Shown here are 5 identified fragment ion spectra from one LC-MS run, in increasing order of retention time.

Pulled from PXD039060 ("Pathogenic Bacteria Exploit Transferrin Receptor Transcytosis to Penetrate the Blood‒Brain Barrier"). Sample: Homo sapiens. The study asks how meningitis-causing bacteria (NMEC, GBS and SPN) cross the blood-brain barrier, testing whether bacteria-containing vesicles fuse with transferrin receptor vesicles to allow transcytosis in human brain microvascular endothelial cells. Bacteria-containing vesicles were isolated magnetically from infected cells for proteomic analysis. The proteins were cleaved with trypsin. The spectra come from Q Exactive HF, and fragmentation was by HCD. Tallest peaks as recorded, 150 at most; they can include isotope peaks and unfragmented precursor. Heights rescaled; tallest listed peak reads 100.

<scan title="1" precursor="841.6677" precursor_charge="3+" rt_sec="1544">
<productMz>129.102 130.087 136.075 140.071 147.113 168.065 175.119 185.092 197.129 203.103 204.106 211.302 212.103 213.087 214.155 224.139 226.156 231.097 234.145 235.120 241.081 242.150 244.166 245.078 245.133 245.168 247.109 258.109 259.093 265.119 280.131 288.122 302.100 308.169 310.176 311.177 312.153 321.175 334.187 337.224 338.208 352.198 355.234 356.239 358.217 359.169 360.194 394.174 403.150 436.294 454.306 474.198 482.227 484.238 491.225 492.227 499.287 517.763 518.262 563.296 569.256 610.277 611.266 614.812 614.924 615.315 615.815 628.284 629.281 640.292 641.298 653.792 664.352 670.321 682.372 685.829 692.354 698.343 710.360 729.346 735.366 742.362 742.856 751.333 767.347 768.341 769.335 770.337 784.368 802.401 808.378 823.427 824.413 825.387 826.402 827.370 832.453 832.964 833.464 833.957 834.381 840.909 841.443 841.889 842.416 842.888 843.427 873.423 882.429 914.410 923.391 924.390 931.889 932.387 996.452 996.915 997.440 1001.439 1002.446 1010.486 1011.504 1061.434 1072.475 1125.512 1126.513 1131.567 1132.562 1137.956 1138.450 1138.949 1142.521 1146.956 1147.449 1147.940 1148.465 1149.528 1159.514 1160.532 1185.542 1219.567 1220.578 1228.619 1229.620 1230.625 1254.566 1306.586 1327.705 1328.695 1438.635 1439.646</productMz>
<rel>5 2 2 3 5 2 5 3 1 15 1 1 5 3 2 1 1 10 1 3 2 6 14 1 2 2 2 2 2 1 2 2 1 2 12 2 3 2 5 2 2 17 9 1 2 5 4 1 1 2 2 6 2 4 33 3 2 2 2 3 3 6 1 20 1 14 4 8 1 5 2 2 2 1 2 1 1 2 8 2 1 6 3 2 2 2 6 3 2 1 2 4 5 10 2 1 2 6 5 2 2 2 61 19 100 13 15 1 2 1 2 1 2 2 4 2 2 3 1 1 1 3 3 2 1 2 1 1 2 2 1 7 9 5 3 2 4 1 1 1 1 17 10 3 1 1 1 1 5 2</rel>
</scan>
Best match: TEGDEEAEEEQEENLEASGDYK with a sodium ion in place of a proton (+21.982 Da) (unlocalised) 90%
Identified fragments: [(129.102, "y1-H2O"), (130.087, "y1-NH3"), (136.075, "Imm-Y"), (147.113, "y1"), (203.103, "a2"), (204.106, "a2 isotope"), (213.087, "b2-H2O"), (231.097, "b2"), (288.122, "b3"), (302.100, "internal-EGD"), (310.176, "y2"), (311.177, "y2 isotope"), (403.150, "b4"), (482.227, "y4"), (569.256, "y5"), (640.292, "y6"), (641.298, "y6 isotope"), (751.333, "y7-H2O"), (769.335, "y7"), (770.337, "y7 isotope"), (882.429, "y8"), (931.889, "y16 2+"), (932.387, "y16 2+ isotope"), (996.452, "y9"), (1125.512, "y10"), (1126.513, "y10 isotope"), (1137.956, "y20-H2O 2+"), (1138.450, "y20-NH3 2+"), (1138.949, "y20-NH3 2+ isotope"), (1146.956, "y20 2+"), (1147.449, "y20 2+ isotope"), (1254.566, "y11")]

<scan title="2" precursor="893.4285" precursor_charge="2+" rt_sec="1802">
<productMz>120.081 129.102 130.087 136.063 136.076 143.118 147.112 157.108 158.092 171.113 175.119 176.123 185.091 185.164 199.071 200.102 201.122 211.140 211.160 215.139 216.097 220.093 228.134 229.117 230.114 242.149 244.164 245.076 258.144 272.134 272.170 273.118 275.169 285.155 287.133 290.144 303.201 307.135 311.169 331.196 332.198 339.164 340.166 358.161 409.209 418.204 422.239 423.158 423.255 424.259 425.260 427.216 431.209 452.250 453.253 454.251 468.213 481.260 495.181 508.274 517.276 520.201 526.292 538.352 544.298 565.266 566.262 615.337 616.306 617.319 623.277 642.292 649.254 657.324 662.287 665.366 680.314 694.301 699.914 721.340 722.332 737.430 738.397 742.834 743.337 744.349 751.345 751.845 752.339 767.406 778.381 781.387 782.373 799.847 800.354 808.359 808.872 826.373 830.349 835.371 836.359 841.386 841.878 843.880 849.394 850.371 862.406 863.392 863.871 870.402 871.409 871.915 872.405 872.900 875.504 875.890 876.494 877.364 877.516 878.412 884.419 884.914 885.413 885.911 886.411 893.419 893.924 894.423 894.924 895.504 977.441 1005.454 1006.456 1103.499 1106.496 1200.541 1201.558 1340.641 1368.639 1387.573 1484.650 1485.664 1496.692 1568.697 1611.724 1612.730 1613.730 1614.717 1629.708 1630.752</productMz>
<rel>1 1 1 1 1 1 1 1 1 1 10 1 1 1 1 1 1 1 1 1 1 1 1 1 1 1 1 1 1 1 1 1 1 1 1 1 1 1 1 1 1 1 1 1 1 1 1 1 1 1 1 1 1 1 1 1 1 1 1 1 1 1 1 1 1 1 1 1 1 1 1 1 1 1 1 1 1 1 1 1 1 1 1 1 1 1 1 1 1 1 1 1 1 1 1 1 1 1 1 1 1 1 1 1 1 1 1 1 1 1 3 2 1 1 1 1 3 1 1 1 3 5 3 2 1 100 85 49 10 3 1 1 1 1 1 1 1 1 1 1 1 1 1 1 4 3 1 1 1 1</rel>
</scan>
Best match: VANPSGNLTETYVQDR plus a sodium ion in place of a proton (+21.982 Da), site not determined 90%
Identified fragments: [(136.076, "Imm-Y"), (143.118, "a2"), (157.108, "y1-H2O"), (158.092, "y1-NH3"), (171.113, "b2"), (175.119, "y1"), (176.123, "y1 isotope"), (185.091, "internal-PS"), (215.139, "internal-LT"), (228.134, "internal-NL"), (272.134, "y2-H2O"), (273.118, "y2-NH3"), (285.155, "b3"), (290.144, "y2"), (418.204, "y3"), (517.276, "y4"), (565.266, "y9-NH3 2+"), (623.277, "b7-NH3"), (694.301, "y12-NH3 2+"), (742.834, "y13-NH3 2+"), (743.337, "y13-NH3 2+ isotope"), (751.345, "y13 2+"), (751.845, "y13 2+ isotope"), (781.387, "y6"), (799.847, "y14-NH3 2+"), (800.354, "y14-NH3 2+ isotope"), (808.359, "y14 2+"), (835.371, "y15-NH3 2+"), (843.880, "y15 2+"), (884.419, "prec-H2O 2+"), (884.914, "prec-NH3 2+"), (885.413, "prec-NH3 2+ isotope"), (885.911, "prec-NH3 2+ 2nd isotope"), (886.411, "prec-NH3 2+ 3rd isotope"), (893.419, "prec 2+"), (893.924, "prec 2+ isotope"), (894.423, "prec 2+ 2nd isotope"), (894.924, "prec 2+ 3rd isotope"), (1005.454, "b10"), (1006.456, "b10 isotope"), (1106.496, "b11"), (1340.641, "a13"), (1368.639, "b13"), (1484.650, "y13-NH3"), (1485.664, "y13-NH3 isotope"), (1496.692, "b14"), (1611.724, "b15"), (1612.730, "b15 isotope"), (1613.730, "b15 2nd isotope")]

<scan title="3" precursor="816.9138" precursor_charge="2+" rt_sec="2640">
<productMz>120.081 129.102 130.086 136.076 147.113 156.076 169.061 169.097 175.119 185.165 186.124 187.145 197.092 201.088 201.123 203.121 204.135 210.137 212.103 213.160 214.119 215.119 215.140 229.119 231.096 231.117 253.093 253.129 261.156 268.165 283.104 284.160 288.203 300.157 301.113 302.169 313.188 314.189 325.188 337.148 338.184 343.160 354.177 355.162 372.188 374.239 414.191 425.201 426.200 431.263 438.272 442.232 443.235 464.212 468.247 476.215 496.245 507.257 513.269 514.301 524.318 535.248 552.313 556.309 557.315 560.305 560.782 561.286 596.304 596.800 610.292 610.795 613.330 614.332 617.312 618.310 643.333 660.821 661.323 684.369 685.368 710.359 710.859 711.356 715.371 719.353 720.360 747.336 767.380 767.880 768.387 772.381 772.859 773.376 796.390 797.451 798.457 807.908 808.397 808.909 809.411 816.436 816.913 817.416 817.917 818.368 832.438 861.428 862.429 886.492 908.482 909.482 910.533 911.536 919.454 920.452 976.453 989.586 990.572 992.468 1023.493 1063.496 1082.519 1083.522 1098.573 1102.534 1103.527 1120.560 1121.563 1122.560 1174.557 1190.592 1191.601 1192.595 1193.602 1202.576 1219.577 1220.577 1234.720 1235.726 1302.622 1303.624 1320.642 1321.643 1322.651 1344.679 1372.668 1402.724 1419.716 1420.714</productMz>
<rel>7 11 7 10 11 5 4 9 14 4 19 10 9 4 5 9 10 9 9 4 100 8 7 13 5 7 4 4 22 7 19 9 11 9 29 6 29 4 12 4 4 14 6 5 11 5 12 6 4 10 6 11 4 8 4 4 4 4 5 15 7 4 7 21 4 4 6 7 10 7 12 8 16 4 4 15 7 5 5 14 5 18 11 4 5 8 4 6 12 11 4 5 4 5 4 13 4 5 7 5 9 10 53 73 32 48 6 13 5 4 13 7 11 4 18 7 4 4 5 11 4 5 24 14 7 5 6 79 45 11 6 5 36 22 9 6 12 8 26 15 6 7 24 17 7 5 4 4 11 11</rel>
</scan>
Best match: VNVEAPDVNLEGLGGK and a sodium ion in place of a proton (+21.982 Da), position not fixed by the fragments 90%
Identified fragments: [(129.102, "y1-H2O"), (130.086, "y1-NH3"), (147.113, "y1"), (169.097, "internal-AP"), (186.124, "a2"), (197.092, "b2-NH3"), (201.088, "internal-EA"), (201.123, "internal-VE-CO"), (204.135, "y2"), (214.119, "b2"), (215.119, "b2 isotope"), (229.119, "internal-VE"), (261.156, "y3"), (300.157, "internal-VEA"), (313.188, "b3"), (314.189, "b3 isotope"), (343.160, "internal-NVE"), (374.239, "y4"), (425.201, "b4-NH3"), (431.263, "y5"), (442.232, "b4"), (443.235, "b4 isotope"), (464.212, "internal-D(+21.98)VNL"), (496.245, "b5-NH3"), (513.269, "b5"), (560.305, "y6"), (560.782, "y11 2+"), (561.286, "y11 2+ isotope"), (596.304, "y12 2+"), (596.800, "y12 2+ isotope"), (660.821, "y13 2+"), (661.323, "y13 2+ isotope"), (710.359, "y14 2+"), (710.859, "y14 2+ isotope"), (711.356, "y14 2+ 2nd isotope"), (747.336, "b7"), (767.380, "y15 2+"), (767.880, "y15 2+ isotope"), (768.387, "y15 2+ 2nd isotope"), (807.908, "prec-H2O 2+"), (808.397, "prec-NH3 2+"), (816.913, "prec 2+"), (817.416, "prec 2+ isotope"), (817.917, "prec 2+ 2nd isotope"), (886.492, "y9"), (1023.493, "y10"), (1102.534, "y11-H2O"), (1103.527, "y11-NH3"), (1120.560, "y11"), (1121.563, "y11 isotope"), (1122.560, "y11 2nd isotope"), (1174.557, "y12-NH3"), (1191.601, "y12"), (1192.595, "y12 isotope"), (1193.602, "y12 2nd isotope"), (1202.576, "b11"), (1302.622, "y13-H2O"), (1303.624, "y13-NH3"), (1320.642, "y13"), (1321.643, "y13 isotope"), (1322.651, "y13 2nd isotope"), (1344.679, "a13"), (1372.668, "b13"), (1419.716, "y14"), (1420.714, "y14 isotope")]

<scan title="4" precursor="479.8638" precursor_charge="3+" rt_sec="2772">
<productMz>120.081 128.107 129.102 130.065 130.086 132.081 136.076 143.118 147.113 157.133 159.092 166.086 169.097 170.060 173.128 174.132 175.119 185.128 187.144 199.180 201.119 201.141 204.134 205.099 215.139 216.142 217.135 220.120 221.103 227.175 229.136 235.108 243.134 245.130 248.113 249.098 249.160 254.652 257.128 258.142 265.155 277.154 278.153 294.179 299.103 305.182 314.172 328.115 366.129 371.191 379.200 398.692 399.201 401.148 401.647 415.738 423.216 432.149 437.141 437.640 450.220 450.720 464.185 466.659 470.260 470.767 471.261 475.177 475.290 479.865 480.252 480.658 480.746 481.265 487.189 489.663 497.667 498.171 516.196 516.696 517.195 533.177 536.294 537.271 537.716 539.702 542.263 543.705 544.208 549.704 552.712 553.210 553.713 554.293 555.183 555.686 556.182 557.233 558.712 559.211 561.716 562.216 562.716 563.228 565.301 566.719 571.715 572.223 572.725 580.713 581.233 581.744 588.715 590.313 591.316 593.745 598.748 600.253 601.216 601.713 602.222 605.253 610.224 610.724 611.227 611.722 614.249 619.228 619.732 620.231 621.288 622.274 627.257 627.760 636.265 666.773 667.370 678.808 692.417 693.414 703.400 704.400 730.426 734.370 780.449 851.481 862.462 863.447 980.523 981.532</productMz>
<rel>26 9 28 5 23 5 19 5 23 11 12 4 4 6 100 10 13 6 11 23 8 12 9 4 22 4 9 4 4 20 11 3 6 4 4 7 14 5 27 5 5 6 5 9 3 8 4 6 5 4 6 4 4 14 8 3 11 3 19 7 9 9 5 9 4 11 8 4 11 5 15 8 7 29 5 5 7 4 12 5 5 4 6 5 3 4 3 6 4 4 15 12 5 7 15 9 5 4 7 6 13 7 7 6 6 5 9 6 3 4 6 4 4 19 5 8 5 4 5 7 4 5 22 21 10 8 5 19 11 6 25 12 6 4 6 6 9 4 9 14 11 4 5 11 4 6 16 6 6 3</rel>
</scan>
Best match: SIDMSWDSVTMK plus a calcium ion in place of two protons (+37.947 Da), site not determined 90%
Identified fragments: [(129.102, "y1-H2O"), (130.086, "y1-NH3"), (147.113, "y1"), (159.092, "Imm-W"), (173.128, "a2"), (174.132, "a2 isotope"), (278.153, "y2"), (379.200, "y3"), (479.865, "prec 3+"), (487.189, "y8-H2O 2+"), (552.712, "y9-H2O 2+"), (553.210, "y9-H2O 2+ isotope"), (553.713, "y9-H2O 2+ 2nd isotope"), (561.716, "y9 2+"), (562.216, "y9 2+ isotope"), (562.716, "y9 2+ 2nd isotope"), (565.301, "y5"), (610.224, "y10-H2O 2+"), (610.724, "y10-H2O 2+ isotope"), (611.227, "y10-H2O 2+ 2nd isotope"), (619.228, "y10 2+"), (619.732, "y10 2+ isotope"), (620.231, "y10 2+ 2nd isotope"), (666.773, "y11-H2O 2+")]

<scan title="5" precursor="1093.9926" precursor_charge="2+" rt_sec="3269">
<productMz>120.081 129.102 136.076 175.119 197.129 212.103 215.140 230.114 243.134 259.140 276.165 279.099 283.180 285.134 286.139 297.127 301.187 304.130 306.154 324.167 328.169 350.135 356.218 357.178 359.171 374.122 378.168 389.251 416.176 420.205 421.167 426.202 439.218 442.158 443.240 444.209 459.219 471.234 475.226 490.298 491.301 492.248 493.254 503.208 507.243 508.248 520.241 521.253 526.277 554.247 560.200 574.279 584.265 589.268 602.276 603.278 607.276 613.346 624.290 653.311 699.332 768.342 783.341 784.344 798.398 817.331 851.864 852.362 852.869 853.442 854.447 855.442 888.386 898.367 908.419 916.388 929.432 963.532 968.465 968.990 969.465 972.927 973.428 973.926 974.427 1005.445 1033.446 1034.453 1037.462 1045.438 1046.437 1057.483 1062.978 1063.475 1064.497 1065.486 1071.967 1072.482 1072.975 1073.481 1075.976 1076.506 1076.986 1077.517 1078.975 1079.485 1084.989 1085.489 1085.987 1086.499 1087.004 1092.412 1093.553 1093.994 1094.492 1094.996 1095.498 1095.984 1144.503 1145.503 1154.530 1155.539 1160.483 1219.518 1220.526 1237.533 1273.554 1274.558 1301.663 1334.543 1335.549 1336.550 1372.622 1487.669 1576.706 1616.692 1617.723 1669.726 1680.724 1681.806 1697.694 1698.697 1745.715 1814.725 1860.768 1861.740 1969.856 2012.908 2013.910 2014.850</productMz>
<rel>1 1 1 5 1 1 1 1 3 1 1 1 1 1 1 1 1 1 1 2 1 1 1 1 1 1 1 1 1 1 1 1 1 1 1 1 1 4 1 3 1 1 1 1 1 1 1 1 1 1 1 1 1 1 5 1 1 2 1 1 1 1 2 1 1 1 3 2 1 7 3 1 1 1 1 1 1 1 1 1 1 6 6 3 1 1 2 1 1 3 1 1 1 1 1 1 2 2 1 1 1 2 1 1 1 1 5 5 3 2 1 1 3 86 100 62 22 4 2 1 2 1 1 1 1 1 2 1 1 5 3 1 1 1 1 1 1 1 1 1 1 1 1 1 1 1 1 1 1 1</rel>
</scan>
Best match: IEIESFYEGEDFSETLTR, carrying a sodium ion in place of a proton (+21.982 Da) at an undetermined site 90%
Identified fragments: [(120.081, "Imm-F"), (136.076, "Imm-Y"), (175.119, "y1"), (215.140, "a2"), (243.134, "b2"), (259.140, "y2-NH3"), (276.165, "y2"), (350.135, "internal-YEG"), (356.218, "b3"), (389.251, "y3"), (490.298, "y4"), (491.301, "y4 isotope"), (507.243, "b4"), (508.248, "b4 isotope"), (853.442, "y7"), (854.447, "y7 isotope"), (916.388, "y15 2+"), (968.465, "y8"), (969.465, "y8 isotope"), (972.927, "y16 2+"), (973.428, "y16 2+ isotope"), (973.926, "y16 2+ 2nd isotope"), (974.427, "y16 2+ 3rd isotope"), (1033.446, "b8"), (1034.453, "b8 isotope"), (1037.462, "y17 2+"), (1084.989, "prec-H2O 2+"), (1085.489, "prec-H2O 2+ isotope"), (1085.987, "prec-H2O 2+ 2nd isotope"), (1086.499, "prec-H2O 2+ 3rd isotope"), (1093.994, "prec 2+"), (1094.492, "prec 2+ isotope"), (1094.996, "prec 2+ 2nd isotope"), (1095.498, "prec 2+ 3rd isotope"), (1154.530, "y10"), (1155.539, "y10 isotope"), (1219.518, "b10"), (1220.526, "b10 isotope"), (1334.543, "b11"), (1335.549, "b11 isotope"), (1336.550, "b11 2nd isotope"), (1680.724, "y14"), (1697.694, "b14"), (1698.697, "b14 isotope"), (1814.725, "y15-NH3")]